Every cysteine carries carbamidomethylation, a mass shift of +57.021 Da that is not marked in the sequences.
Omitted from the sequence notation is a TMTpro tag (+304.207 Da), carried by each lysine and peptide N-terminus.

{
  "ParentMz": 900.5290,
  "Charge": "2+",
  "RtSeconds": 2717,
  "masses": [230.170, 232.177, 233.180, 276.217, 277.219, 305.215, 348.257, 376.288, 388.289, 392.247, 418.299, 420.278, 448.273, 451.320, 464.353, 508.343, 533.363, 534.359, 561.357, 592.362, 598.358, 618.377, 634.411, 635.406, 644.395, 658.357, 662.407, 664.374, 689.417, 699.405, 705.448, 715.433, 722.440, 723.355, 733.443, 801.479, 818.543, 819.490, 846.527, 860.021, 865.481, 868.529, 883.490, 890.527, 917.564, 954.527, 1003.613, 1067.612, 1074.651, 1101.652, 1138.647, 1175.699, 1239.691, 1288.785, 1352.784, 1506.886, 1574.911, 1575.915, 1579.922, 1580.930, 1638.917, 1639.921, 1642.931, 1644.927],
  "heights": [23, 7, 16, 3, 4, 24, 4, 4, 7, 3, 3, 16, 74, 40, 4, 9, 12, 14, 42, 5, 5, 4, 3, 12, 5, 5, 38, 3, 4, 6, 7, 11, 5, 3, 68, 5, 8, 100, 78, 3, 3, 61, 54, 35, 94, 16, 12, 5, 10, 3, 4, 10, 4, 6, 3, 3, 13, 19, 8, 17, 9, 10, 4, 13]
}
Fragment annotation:
| m/z | ion |
|---|---|
| 451.320 | y1 +K |
| 598.358 | y2 +M[Oxidation] |
| 699.405 | y3 +T |
| 883.490 | y5 +PS |
| 954.527 | y6 +A |
| 1067.612 | y7 +L |
| 1138.647 | y8 +A |
| 1239.691 | y9 +T |
| 1352.784 | y10 +I |
| 448.273 | b1 +E[Methyl] |
| 561.357 | b2 +I |
| 662.407 | b3 +T |
| 733.443 | b4 +A |
| 846.527 | b5 +L |
| 917.564 | b6 +A |
| 1101.652 | b8 +PS |
| 534.359 | y2-CH4SO |
| 635.406 | y3-CH4SO |
| 722.440 | y4-CH4SO |
| 819.490 | y5-CH4SO |
| 865.481 | y5-H2O |
| 890.527 | y6-CH4SO |
| 1003.613 | y7-CH4SO |
| 1074.651 | y8-CH4SO |
| 1175.699 | y9-CH4SO |
| 1288.785 | y10-CH4SO |
| 644.395 | b3-H2O |
| 715.433 | b4-H2O |
| 420.278 | a1 |
| 533.363 | a2 |
| 634.411 | a3 |
| 705.448 | a4 |
| 868.529 | p-CH4SO^2 |
| 305.215 | tag ion |
Top candidate: E[Methyl]ITALAPSTM[Oxidation]K
Probability correct: 0.90
Error: +4.2 ppm | Intensity explained: 80% | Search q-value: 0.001 | Observed mass: 1799.043 Da | Order taken from the database: P7-S8

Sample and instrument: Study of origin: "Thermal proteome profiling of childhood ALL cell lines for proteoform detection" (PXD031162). The origin of the sample is Homo sapiens. Sample details: material: cells; health: childhood B cell precursor acute lymphoblastic leukemia; extract: soluble protein after heat treatment; fraction: 57. Digestion enzyme: trypsin. Instrument: Q Exactive HF (fragmentation by HCD).